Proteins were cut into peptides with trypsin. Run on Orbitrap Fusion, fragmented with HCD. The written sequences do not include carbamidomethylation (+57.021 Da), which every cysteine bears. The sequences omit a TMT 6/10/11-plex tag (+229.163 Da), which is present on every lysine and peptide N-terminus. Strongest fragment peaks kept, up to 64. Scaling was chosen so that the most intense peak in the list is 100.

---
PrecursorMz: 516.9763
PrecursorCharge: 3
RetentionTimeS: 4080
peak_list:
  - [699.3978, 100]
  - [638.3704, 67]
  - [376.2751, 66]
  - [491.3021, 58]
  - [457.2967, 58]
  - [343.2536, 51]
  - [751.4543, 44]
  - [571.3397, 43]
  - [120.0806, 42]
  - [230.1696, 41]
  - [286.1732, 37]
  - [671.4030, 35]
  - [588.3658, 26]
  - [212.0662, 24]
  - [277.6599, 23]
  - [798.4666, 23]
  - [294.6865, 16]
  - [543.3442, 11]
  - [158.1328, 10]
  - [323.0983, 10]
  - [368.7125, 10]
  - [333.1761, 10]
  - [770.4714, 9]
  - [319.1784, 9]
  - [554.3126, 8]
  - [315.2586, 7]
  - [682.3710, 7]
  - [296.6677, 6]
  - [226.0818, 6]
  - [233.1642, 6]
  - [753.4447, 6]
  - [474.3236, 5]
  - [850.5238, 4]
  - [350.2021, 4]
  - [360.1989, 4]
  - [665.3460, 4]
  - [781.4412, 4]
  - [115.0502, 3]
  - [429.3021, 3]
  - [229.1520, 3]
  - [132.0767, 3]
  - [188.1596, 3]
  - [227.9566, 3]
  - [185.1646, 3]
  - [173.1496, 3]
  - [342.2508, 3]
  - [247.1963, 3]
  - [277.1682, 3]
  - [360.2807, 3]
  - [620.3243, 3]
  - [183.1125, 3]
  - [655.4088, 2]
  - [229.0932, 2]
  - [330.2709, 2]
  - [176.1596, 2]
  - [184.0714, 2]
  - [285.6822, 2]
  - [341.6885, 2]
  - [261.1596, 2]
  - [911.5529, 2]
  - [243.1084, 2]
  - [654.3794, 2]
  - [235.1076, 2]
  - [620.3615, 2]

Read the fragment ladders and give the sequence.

The neutral mass calculated from the precursor m/z 516.9763 and charge 3+ is 1547.907 Da.

y series from the C-terminal end, starting value H2O + H+ (19.018):
y1 376.2751: +357.2573 = K(+229.16)
y2 491.3021: +115.0270 = D
y3 638.3704: +147.0683 = F
y4 751.4543: +113.0839 = L/I
y5 850.5238: +99.0695 = V
The gap from the last y ion to the whole peptide (MH+) is 698.39, which corresponds to residues left unassigned

b-ion ladder, read starting at the N-terminus, from a single proton (1.007):
b1 343.2536: +342.2463 = L/I with the terminal +229.16
b2 457.2967: +114.0431 = N
b3 571.3397: +114.0430 = N
b4 699.3978: +128.0581 = Q
b5 798.4666: +99.0688 = V
b6 911.5529: +113.0863 = L/I
Interval from the last b ion to the full peptide (MH+ less H2O): 619.35 = residues left unassigned

The match is LNNQVLFDK (calculated mass 1547.908 Da). The ladders do not distinguish L from I.

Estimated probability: 99%
Interpreted peaks: {"F immonium": 120.0806, "int(NN)": 229.0932, "whole tag": 230.1696, "int(LF-28)": 233.1642, "int(NQ)": 243.1084, "int(LF)": 261.1596, "a1": 315.2586, "b1": 343.2536, "y1": 376.2751, "a2": 429.3021, "b2": 457.2967, "y2": 491.3021, "a3": 543.3442, "b3-17": 554.3126, "b3": 571.3397, "y3-18": 620.3615, "y3": 638.3704, "a4": 671.4030, "b4-17": 682.3710, "b4": 699.3978, "y4": 751.4543, "a5": 770.4714, "b5-17": 781.4412, "b5": 798.4666, "y5": 850.5238, "b6": 911.5529}